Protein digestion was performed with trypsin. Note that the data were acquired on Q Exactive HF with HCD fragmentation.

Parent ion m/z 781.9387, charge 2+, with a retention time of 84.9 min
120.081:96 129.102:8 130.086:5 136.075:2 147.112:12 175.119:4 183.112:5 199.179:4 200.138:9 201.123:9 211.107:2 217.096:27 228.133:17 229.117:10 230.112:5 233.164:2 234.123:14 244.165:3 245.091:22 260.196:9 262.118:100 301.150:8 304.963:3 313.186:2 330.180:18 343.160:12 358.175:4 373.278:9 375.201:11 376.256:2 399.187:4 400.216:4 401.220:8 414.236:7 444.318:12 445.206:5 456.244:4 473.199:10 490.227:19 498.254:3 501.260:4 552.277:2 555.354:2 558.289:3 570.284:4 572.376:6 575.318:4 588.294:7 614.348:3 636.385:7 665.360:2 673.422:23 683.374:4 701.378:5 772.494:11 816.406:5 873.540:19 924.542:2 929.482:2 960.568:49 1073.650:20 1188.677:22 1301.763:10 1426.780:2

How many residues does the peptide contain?
The peptide has 14 residues.

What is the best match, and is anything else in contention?
FNLDLSTVTQALLK [99%]

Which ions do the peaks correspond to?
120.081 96 imm. F
129.102 8 y(1)-H2O
130.086 5 y(1)-NH3
136.075 2 unassigned
147.112 12 y(1)
175.119 4 unassigned
183.112 5 LS-H2O internal
199.179 4 unassigned
200.138 9 NL-CO internal
201.123 9 LS internal
211.107 2 unassigned
217.096 27 unassigned
228.133 17 NL internal
229.117 10 LD internal
230.112 5 TQ internal
233.164 2 unassigned
234.123 14 a(2)
244.165 3 unassigned
245.091 22 b(2)-NH3
260.196 9 y(2)
262.118 100 b(2)
301.150 8 TQA internal
304.963 3 unassigned
313.186 2 QAL internal
330.180 18 unassigned
343.160 12 NLD internal
358.175 4 b(3)-NH3
373.278 9 y(3)
375.201 11 b(3)
376.256 2 unassigned
399.187 4 unassigned
400.216 4 VTQA internal
401.220 8 unassigned
414.236 7 TQAL internal
444.318 12 y(4)
445.206 5 unassigned
456.244 4 NLDL internal
473.199 10 b(4)-NH3
490.227 19 b(4)
498.254 3 unassigned
501.260 4 unassigned
552.277 2 unassigned
555.354 2 unassigned
558.289 3 unassigned
570.284 4 unassigned
572.376 6 y(5)
575.318 4 unassigned
588.294 7 unassigned
614.348 3 unassigned
636.385 7 unassigned
665.360 2 unassigned
673.422 23 y(6)
683.374 4 unassigned
701.378 5 unassigned
772.494 11 y(7)
816.406 5 unassigned
873.540 19 y(8)
924.542 2 unassigned
929.482 2 unassigned
960.568 49 y(9)
1073.650 20 y(10)
1188.677 22 y(11)
1301.763 10 y(12)
1426.780 2 unassigned